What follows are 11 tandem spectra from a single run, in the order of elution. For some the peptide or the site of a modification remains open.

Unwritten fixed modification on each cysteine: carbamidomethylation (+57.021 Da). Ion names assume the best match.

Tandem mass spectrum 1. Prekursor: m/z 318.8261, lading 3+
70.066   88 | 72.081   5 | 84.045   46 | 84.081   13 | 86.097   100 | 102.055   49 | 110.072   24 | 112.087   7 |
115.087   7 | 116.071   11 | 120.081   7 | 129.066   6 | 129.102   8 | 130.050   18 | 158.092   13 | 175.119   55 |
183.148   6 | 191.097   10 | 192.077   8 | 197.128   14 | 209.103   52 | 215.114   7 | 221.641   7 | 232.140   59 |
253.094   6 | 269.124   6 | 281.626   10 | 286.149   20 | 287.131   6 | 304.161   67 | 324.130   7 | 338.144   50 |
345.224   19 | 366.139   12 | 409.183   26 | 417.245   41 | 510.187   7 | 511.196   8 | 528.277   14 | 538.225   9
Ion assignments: 84.045 E-H2O immonium, 86.097 L/I immonium, 102.055 E immonium, 110.072 H immonium, 112.087 R-NH3 immonium, 158.092 y_1-NH3, 175.119 y_1, 209.103 b_2, 286.149 y_2-H2O, 304.161 y_2, 338.144 b_3, 409.183 b_4, 417.245 y_3, 528.277 y_4-H2O, 538.225 b_5
Call: AHEAELER (0.99)

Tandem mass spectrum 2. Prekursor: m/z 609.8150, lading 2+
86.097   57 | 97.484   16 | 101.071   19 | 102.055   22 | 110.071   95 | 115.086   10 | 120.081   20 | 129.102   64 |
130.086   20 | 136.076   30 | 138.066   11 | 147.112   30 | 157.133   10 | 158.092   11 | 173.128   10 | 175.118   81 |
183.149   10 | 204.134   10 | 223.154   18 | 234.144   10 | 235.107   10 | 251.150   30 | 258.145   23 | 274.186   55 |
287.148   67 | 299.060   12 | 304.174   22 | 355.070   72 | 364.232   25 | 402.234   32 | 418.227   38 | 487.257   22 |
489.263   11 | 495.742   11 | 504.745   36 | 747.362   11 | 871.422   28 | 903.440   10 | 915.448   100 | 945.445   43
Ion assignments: 102.055 E immonium, 120.081 F immonium, 158.092 y_1-NH3, 175.118 y_1, 274.186 y_2, 287.148 b_2-NH3, 304.174 b_2, 747.362 y_7, 915.448 y_9, 945.445 b_9
Call: FRPASAGEEVR (0.90)

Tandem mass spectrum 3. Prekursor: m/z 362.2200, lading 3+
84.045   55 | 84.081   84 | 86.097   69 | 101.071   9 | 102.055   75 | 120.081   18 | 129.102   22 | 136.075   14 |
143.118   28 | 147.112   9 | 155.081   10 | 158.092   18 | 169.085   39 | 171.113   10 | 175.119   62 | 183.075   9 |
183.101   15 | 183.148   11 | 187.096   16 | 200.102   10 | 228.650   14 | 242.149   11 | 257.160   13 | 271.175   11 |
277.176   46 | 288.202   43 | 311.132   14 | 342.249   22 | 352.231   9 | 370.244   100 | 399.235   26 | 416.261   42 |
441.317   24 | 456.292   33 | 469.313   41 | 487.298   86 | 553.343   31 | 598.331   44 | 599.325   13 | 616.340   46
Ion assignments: 84.045 E-H2O immonium, 84.081 K-NH3 immonium, 86.097 L/I immonium, 101.071 Q immonium, 102.055 E immonium, 120.081 b_3-H2O 2+, 158.092 y_1-NH3, 175.119 y_1, 200.102 internal-AQ, 242.149 internal-QL, 257.160 b_3, 271.175 y_2-NH3, 288.202 y_2, 342.249 a_4, 352.231 b_4-H2O, 370.244 b_4, 416.261 y_3, 441.317 a_5, 469.313 b_5, 487.298 y_4, 598.331 y_5-H2O, 616.340 y_5
Call: KGALVEAQLR (0.99)

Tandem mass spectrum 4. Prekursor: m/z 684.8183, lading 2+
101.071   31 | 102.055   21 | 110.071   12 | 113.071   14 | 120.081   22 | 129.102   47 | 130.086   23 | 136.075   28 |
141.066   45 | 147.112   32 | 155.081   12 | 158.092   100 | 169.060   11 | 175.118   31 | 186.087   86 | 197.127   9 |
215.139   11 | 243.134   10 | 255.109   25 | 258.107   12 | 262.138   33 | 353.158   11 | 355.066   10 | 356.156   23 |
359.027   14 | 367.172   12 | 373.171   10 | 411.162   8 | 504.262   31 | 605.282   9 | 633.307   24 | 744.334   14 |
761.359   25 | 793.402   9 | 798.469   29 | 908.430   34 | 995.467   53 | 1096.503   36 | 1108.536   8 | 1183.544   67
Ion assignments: 101.071 Q immonium, 102.055 E immonium, 120.081 F immonium, 129.102 y_1-H2O, 130.086 y_1-NH3, 147.112 y_1, 158.092 a_2, 169.060 b_2-NH3, 186.087 b_2, 215.139 internal-EL-CO, 243.134 internal-EL, 255.109 b_3-H2O, 258.107 internal-QE, 262.138 y_2, 356.156 b_4-H2O, 373.171 y_3-H2O, 504.262 y_4, 633.307 y_5, 744.334 y_6-NH3, 761.359 y_6, 908.430 y_7, 995.467 y_8, 1096.503 y_9, 1183.544 y_10
Call: NASTSFQELEDK (0.99)

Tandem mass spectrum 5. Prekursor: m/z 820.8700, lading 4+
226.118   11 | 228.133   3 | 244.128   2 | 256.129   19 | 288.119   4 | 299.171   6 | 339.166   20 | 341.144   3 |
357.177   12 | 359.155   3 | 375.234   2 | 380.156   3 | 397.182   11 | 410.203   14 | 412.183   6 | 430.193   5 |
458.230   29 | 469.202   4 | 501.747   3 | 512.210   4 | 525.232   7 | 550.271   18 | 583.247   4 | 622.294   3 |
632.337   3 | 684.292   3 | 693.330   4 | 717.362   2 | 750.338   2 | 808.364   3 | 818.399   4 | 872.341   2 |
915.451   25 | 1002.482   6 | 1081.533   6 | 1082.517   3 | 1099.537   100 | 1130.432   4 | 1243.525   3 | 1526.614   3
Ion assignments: 226.118 internal-PQ, 228.133 a_3, 244.128 y_4-NH3 2+, 256.129 b_3, 288.119 internal-TAD, 339.166 b_4-H2O, 341.144 internal-ADPG, 357.177 b_4, 359.155 internal-ATAD, 375.234 y_3, 397.182 internal-GNPQ, 410.203 b_5-H2O, 412.183 internal-PGEQ, 458.230 y_8 2+, 469.202 internal-PQAGD, 501.747 y_9 2+, 525.232 b_6-H2O, 550.271 y_10 2+, 632.337 y_5, 750.338 b_9-H2O, 818.399 y_7, 915.451 y_8, 1002.482 y_9, 1081.533 y_10-H2O, 1082.517 y_10-NH3, 1099.537 y_10
Call: (ac)-AAATADPGAGNPQAGDSSGGDSGGGLPSPGEQELSR (0.60)

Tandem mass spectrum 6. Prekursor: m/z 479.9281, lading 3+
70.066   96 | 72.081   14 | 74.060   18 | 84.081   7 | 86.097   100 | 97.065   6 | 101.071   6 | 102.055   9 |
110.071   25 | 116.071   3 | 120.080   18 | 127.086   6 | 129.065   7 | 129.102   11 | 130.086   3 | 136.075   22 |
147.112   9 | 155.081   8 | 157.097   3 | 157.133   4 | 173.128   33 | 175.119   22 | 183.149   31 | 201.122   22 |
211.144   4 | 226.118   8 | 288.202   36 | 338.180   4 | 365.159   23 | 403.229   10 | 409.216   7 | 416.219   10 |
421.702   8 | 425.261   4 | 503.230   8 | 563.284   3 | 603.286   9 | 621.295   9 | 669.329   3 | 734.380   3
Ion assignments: 70.066 P immonium, 86.097 L/I immonium, 102.055 E immonium, 110.071 H immonium, 173.128 a_2, 175.119 y_1, 183.149 internal-LP-CO, 201.122 b_2, 211.144 internal-LP, 288.202 y_2, 425.261 y_3, 669.329 y_5
Call: SLLPSSALEDHLR (0.90)

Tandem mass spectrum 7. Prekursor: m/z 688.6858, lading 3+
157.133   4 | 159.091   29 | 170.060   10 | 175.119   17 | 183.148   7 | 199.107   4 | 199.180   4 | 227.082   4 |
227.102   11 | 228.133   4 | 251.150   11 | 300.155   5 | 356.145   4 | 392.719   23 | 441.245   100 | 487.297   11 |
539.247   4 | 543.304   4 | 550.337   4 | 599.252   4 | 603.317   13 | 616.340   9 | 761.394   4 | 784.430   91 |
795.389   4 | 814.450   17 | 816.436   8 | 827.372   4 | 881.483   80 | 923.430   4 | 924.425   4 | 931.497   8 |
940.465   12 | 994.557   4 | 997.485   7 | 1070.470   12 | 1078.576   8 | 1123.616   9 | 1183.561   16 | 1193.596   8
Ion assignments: 159.091 W immonium, 175.119 y_1, 199.107 internal-PE-CO, 227.102 internal-PE, 356.145 internal-PEE, 392.719 y_7 2+, 441.245 y_8 2+, 487.297 y_4, 599.252 b_5, 616.340 y_5, 784.430 y_7, 881.483 y_8, 923.430 b_8-H2O, 994.557 y_9, 1070.470 b_9, 1123.616 y_10, 1183.561 b_10
Call: WGPEEDKVELPPAELAQR (0.90)

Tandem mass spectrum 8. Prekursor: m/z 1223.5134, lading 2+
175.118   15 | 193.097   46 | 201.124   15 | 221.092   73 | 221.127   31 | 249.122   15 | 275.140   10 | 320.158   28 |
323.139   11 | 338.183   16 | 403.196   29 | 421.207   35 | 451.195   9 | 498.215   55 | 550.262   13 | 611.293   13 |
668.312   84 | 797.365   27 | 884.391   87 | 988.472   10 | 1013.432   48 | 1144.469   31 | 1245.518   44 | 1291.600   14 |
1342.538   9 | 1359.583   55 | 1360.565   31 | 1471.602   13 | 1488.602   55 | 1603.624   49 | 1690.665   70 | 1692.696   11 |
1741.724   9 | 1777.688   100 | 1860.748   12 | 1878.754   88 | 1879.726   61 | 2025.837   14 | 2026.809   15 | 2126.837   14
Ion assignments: 175.118 y_1, 193.097 a_2, 201.124 internal-VT, 221.092 b_2, 221.127 internal-TF-CO, 249.122 internal-TF, 320.158 b_3, 338.183 y_2, 403.196 b_4-H2O, 421.207 b_4, 498.215 y_3, 550.262 b_5-H2O, 611.293 y_4, 668.312 y_5, 797.365 y_6, 884.391 y_7, 1013.432 y_8, 1144.469 y_9, 1245.518 y_10, 1342.538 y_11-NH3, 1359.583 y_11, 1471.602 y_12-NH3, 1488.602 y_12, 1603.624 y_13, 1690.665 y_14, 1777.688 y_15, 1860.748 y_16-H2O, 1878.754 y_16, 2025.837 y_17, 2126.837 y_18
Call: GYVTFTSSDENTMESEGLCYR (0.99)

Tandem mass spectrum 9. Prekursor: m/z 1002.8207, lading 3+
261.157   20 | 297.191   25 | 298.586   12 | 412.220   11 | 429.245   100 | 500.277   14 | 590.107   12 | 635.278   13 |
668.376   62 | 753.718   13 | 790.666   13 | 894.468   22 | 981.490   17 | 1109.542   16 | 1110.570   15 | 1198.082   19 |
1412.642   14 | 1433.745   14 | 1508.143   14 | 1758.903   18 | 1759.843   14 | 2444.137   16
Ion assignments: 261.157 y_2, 297.191 internal-PAK, 412.220 y_4-NH3, 429.245 y_4, 500.277 y_5, 635.278 internal-PDVAHD, 668.376 y_7, 894.468 y_9, 981.490 y_10, 1109.542 y_11, 1758.903 y_16
Call: LSVGEQPDVAHDPYEFLQSPEPAAPAKN (0.90)

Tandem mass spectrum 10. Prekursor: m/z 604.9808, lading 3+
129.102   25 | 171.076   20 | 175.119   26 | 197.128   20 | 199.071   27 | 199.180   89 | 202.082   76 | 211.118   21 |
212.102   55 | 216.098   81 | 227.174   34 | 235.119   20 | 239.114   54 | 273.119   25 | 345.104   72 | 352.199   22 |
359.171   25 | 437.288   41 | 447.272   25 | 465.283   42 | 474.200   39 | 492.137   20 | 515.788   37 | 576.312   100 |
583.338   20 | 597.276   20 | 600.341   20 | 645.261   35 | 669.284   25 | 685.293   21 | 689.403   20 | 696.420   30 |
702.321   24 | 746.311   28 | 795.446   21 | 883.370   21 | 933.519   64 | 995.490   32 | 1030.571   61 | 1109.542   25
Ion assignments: 129.102 y_1-H2O, 202.082 b_2, 212.102 internal-GGP, 515.788 y_9 2+, 576.312 y_5, 669.284 b_8-NH3, 689.403 y_6, 933.519 y_8, 1030.571 y_9
Call: SNIGAEGGPPPFLPFGQK (0.90)

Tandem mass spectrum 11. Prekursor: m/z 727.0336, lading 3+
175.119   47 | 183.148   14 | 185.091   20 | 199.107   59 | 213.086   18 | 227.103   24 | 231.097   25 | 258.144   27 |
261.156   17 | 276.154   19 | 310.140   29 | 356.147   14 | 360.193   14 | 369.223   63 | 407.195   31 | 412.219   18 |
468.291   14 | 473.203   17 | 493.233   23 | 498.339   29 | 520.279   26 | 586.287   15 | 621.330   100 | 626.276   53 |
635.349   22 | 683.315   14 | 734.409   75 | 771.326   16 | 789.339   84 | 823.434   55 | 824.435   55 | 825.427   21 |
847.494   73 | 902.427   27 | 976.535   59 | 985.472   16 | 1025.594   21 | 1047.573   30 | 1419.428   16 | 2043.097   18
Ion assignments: 185.091 internal-SP, 213.086 b_2-NH3, 231.097 internal-TE, 258.144 y_2-H2O, 276.154 y_2, 310.140 internal-PPD, 407.195 y_3, 473.203 internal-PPDY, 520.279 y_4, 586.287 internal-PPDYL, 621.330 y_5, 626.276 b_6, 734.409 y_6, 771.326 b_7-H2O, 789.339 b_7, 847.494 y_7, 902.427 b_8, 976.535 y_8, 1047.573 y_9
Call: QTSPPDYLTEAELITLMEK (0.99)

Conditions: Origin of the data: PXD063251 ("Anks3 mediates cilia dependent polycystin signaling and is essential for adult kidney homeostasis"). Sampled organism(s): Mus musculus. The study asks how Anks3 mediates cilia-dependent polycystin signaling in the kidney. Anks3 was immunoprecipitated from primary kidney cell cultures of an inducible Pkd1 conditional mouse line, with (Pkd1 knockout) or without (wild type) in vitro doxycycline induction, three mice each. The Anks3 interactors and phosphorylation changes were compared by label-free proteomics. The sample: strain: Pkd1 flox/flox; Pax8rtTA; TetOCre; material: primary kidney cell culture; extract: anti-Anks3 immunoprecipitate, 75 kDa gel band. The digestion used trypsin. Recorded on Q Exactive Plus.